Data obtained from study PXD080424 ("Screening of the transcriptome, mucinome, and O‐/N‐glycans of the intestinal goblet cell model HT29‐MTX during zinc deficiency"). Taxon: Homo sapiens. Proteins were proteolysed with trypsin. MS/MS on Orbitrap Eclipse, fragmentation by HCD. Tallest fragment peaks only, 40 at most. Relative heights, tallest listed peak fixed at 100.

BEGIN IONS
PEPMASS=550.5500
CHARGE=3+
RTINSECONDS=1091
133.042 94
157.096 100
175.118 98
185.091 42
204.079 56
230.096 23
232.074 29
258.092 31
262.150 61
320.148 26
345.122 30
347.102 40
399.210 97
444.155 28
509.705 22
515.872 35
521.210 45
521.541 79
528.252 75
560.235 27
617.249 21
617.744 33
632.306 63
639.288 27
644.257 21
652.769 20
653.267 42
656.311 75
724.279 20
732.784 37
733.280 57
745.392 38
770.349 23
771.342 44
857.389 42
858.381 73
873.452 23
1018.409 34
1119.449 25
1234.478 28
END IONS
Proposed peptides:
1. SPC[Carbamidomethyl]ADTC[Carbamidomethyl]SN[Deamidated]QEHSR: 98%
Modifications: carbamidomethylation on C3, carbamidomethylation on C7 and deamidation on N9 | Calculated mass: 1648.6206 Da | Precursor mass error: +4.6 ppm | Backbone bonds with an ion: 13 of 13 | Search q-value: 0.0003 | Protein match: Mucin-5AC (MUC5AC, P98088) | Location: 349-362 | Organism: Homo sapiens | Order not fixed by the main ion series: none
Assignments: 157.096: a2, 175.118: y1, 399.210: y3, 133.042: C(cam) immonium, 521.541: y13(3+), 656.311: y5, 528.252: y4, 858.381: y7, 262.150: y2, 733.280: y12(2+), 204.079: internal C[Carbamidomethyl]A-CO, 771.342: y6, 653.267: y11(2+), 185.091: b2, 347.102: internal C[Carbamidomethyl]AD, 1018.409: y8, 617.744: y10(2+), 258.092: internal PC[Carbamidomethyl], 345.122: b3, 232.074: internal C[Carbamidomethyl]A, 1234.478: y10, 444.155: internal PC[Carbamidomethyl]AD, 560.235: y9(2+), 639.288: y5-NH3, 320.148: y5-NH3(2+), 1119.449: y9, 230.096: internal PC[Carbamidomethyl]-CO, 509.705: y8(2+), 644.257: y11-H2O(2+), 724.279: y12-H2O(2+)